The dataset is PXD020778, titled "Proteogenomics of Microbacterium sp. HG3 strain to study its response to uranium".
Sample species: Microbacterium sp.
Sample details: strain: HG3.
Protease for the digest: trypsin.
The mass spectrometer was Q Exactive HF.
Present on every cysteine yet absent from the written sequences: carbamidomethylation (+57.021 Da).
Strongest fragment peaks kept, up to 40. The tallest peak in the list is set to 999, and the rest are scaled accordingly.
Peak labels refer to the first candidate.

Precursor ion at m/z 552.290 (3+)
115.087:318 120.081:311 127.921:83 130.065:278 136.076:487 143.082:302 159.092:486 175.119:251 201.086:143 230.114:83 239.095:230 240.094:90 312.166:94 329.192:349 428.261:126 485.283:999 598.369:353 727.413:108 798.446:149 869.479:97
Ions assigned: 485.283 y5, 159.092 W immonium, 598.369 y6, 329.192 y3, 115.087 a2, 143.082 b2, 175.119 y1, 798.446 y8, 201.086 AE internal, 428.261 y4, 727.413 y7, 869.479 y9, 312.166 y3-NH3, 230.114 b3
Best hit: AASLQEWAAELGVGPR 99%
Modified residues: none
Monoisotopic mass: 1653.8475 Da
Share of listed intensity explained: 72%
Bonds covered: 10 of 15
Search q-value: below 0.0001
Order not shown by the fragments: L4-W7, G14-P15